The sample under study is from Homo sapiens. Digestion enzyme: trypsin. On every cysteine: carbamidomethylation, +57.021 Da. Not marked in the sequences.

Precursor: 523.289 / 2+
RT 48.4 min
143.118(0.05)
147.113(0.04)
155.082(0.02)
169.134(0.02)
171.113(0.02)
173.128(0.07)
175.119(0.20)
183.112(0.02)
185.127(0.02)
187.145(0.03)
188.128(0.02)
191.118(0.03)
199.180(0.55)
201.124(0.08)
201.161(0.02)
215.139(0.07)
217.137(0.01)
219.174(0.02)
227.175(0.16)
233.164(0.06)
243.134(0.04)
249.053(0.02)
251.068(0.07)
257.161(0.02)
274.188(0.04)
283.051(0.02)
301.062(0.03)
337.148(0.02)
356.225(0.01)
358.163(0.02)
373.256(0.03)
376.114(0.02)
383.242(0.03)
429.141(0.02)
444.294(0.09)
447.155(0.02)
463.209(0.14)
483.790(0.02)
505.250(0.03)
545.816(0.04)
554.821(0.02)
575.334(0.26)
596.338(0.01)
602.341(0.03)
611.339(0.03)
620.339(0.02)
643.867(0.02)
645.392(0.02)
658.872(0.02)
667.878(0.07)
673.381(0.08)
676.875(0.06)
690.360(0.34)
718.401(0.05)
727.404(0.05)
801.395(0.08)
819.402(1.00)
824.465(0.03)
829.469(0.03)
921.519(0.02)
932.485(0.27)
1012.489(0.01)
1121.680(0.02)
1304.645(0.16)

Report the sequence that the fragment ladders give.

The 2+ precursor at m/z 523.289 corresponds to a neutral mass of 1044.563 Da.

y series read C-terminus first; origin at water plus a proton (19.018):
y1 175.119: +156.101 = R
y2 274.188: +99.069 = V
y3 373.256: +99.068 = V
y4 444.294: +71.038 = A
y5 575.334: +131.040 = M
y6 690.360: +115.026 = D
y7 819.402: +129.042 = E
y8 932.485: +113.083 = L/I
Spacing between the final y ion and MH+: 113.09 = L/I

The assignment is LLEDMAVVR, and calculation gives its mass as 1044.564 Da. The masses do not tell L from I, so that choice is not read from the ladders.

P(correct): 99%
Identified fragments:
y1 175.119
y2 274.188
y3 373.256
y4 444.294
y5 575.334
y6 690.360
y7 819.402
y8 932.485
b2 227.175
y2-NH3 257.161
y3-NH3 356.225
y7-H2O 801.395
a2 199.180
internal AV-CO 143.118
internal AV 171.113
internal LE-CO 215.139
internal LE 243.134
internal LED 358.163
internal EDM 376.114
internal EDMA 447.155